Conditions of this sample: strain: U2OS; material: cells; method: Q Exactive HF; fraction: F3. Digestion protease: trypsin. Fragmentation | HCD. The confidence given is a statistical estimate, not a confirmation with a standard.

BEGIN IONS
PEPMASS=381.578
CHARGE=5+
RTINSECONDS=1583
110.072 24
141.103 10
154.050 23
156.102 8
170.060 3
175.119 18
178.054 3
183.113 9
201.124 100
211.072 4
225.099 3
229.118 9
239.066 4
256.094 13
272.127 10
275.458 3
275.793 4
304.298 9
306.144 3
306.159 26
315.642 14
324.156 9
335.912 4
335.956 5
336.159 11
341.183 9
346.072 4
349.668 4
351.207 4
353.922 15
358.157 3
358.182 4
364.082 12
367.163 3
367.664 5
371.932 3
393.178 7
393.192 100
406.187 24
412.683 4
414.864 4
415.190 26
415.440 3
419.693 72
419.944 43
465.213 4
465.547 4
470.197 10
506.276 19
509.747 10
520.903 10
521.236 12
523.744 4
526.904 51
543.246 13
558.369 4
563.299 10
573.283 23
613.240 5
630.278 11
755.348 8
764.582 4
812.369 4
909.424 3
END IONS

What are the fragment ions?
175.119 y1+ +R
406.187 y3+ +AC[Carbamidomethyl]
543.246 y4+ +H
272.127 y4++
630.278 y5+ +S
315.642 y5++
412.683 y7++ +GH
275.458 y7+++
470.197 y8++ +D
526.904 y13+++
335.956 y14^5 +P
229.118 b2+ +DL
201.124 a2+
110.072 immonium H

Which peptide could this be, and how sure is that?
* DLPWRPAEDGHSHAC[Carbamidomethyl]R 99%